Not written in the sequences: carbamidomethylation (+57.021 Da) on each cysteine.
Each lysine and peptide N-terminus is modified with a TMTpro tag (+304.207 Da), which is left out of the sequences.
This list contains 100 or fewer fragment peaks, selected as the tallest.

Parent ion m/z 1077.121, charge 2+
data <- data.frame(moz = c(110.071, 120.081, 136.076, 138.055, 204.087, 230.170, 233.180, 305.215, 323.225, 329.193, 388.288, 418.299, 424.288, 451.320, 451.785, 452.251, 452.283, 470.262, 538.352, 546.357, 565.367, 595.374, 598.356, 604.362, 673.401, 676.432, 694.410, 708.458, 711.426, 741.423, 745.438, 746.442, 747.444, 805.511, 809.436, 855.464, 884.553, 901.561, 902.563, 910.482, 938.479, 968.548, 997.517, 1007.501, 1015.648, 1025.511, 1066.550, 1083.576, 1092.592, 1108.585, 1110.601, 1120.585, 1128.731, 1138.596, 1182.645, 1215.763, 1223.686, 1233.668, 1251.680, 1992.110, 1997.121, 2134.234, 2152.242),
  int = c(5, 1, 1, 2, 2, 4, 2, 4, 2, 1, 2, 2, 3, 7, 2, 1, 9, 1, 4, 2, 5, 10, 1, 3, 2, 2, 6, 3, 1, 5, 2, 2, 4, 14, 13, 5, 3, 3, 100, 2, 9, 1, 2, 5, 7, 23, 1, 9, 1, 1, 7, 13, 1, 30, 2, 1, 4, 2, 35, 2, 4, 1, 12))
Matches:
1. FLEDESLLPPLGSK | 0.99
Modifications: only the fixed ones | Molecular formula: C87[13C]14H163N17[15N]4O29 | Calculated monoisotopic mass: 2152.2277 Da | Protein: Phospholipase (Pld2, F1LPQ4) | Location: 921-934 | Taxon: Rattus norvegicus | Residues whose order the peaks leave open: none
Ion assignments: 120.081 -> imm(F) | 305.215 -> whole tag | 424.288 -> a1 | 451.320 -> y1 | 452.251 -> int PPLGS | 452.283 -> b1 | 538.352 -> y2 | 565.367 -> b2 | 595.374 -> y3 | 694.410 -> b3 | 708.458 -> y4 | 805.511 -> y5 | 809.436 -> b4 | 884.553 -> y6-H2O | 902.563 -> y6 | 910.482 -> a5 | 938.479 -> b5 | 997.517 -> a6 | 1007.501 -> b6-H2O | 1015.648 -> y7 | 1025.511 -> b6 | 1110.601 -> a7 | 1120.585 -> b7-H2O | 1128.731 -> y8 | 1138.596 -> b7 | 1215.763 -> y9 | 1223.686 -> a8 | 1233.668 -> b8-H2O | 1251.680 -> b8

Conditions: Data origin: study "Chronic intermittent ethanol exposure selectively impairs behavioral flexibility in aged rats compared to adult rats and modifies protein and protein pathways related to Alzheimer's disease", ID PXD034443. Organism(s): Rattus norvegicus. The sample: material: hippocampus; time: young adult (8 weeks old at start); tmt mix: ethanol gavage and water gavage rats; fraction: 5. Digestion: trypsin. Spectrometer: Q Exactive HF.